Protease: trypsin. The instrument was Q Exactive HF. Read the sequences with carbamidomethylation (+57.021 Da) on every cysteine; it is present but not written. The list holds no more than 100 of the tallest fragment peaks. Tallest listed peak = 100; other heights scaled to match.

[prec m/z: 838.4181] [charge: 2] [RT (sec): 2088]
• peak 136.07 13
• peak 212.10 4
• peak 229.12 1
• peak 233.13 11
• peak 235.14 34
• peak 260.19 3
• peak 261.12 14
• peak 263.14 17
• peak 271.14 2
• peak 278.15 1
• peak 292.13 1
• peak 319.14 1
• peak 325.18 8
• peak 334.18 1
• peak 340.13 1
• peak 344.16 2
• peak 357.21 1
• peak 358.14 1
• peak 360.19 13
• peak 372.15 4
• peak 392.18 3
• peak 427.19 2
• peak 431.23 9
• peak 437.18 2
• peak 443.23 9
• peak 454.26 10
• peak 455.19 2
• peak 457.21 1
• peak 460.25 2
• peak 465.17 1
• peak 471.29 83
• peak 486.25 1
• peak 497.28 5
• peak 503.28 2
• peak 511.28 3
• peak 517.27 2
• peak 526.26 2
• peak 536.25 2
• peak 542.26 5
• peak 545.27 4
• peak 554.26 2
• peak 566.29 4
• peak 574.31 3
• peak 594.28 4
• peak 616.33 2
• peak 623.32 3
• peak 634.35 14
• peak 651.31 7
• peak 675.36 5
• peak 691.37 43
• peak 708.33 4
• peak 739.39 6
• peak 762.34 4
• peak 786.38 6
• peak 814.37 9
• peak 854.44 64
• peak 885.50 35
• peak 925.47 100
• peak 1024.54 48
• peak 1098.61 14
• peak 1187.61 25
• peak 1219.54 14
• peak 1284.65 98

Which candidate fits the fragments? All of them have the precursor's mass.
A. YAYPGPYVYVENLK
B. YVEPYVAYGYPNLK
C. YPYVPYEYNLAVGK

B, i.e. YVEPYVAYGYPNLK.

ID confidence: 99%
Marked peaks: Imm-Y = 136.07 | internal-PN = 212.10 | internal-VE = 229.12 | internal-PY-CO = 233.13 | a2+ = 235.14 | y2+ = 260.19 | internal-PY = 261.12 | b2+ = 263.14 | internal-AYG = 292.13 | internal-PNL = 325.18 | internal-YVA = 334.18 | y3-NH3+ = 357.21 | internal-PYV = 360.19 | b3+ = 392.18 | internal-PYVA = 431.23 | y4-NH3+ = 454.26 | internal-AYGY = 455.19 | y4+ = 471.29 | y5+ = 634.35 | internal-PYVAYG = 651.31 | y6+ = 691.37 | y7+ = 854.44 | y8+ = 925.47 | y9+ = 1024.54 | y10+ = 1187.61 | y11+ = 1284.65